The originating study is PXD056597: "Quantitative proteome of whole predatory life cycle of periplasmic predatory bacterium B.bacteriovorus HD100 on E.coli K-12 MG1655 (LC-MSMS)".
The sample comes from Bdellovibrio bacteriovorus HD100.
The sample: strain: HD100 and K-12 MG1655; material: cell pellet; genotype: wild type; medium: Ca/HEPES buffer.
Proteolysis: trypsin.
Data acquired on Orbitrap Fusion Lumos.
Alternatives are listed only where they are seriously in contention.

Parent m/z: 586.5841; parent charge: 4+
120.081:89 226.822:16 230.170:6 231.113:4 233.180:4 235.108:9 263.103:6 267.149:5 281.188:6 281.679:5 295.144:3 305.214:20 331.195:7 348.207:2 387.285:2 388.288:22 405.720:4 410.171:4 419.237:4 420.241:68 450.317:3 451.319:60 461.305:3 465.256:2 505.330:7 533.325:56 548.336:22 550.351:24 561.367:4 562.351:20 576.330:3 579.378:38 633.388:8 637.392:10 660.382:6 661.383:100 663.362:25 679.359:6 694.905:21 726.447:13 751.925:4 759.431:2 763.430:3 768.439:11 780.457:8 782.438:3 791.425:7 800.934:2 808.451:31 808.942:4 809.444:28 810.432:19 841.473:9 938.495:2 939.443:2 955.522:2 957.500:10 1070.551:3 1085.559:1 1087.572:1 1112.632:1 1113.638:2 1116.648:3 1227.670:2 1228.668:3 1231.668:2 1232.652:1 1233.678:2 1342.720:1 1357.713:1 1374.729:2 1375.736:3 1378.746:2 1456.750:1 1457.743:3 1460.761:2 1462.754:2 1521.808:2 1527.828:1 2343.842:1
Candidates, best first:
1. [TMTpro]-DIQFFDK[TMTpro]DFQK[TMTpro] | confident
Chemical formula: C91[13C]21H170N18[15N]6O29; Calculated mass: 2342.3092 Da; Precursor mass error: -0.8 ppm; Intensity explained: 80%; Backbone bonds with an ion: 10 of 10; Neutral mass: 2342.307 Da; Residues whose order the peaks leave open: none
Peak annotations: 120.08 [imm F] | 235.11 [int FD-CO] | 263.10 [int FD] | 267.15 [int FF-CO] | 281.68 [y2-NH3^2+] | 295.14 [int FF] | 305.21 [cleaved tag] | 410.17 [int FFD] | 420.24 [b1] | 451.32 [y1] | 505.33 [a2] | 533.33 [b2] | 548.34 [int DK[TMTpro]] | 561.37 [y2-H2O] | 562.35 [y2-NH3] | 579.38 [y2] | 633.39 [a3] | 637.39 [y5^2+] | 661.38 [b3] | 663.36 [int DK[TMTpro]D] | 694.91 [y6^2+] | 726.45 [y3] | 751.93 [b7^2+] | 759.43 [y7-H2O^2+] | 768.44 [y7^2+] | 780.46 [a4] | 791.43 [b4-NH3] | 800.93 [b8-NH3^2+] | 808.45 [b4] | 809.44 [b8^2+] | 810.43 [int FDK[TMTpro]D] | 841.47 [y4] | 938.50 [b5-NH3] | 955.52 [b5] | 1070.55 [b6]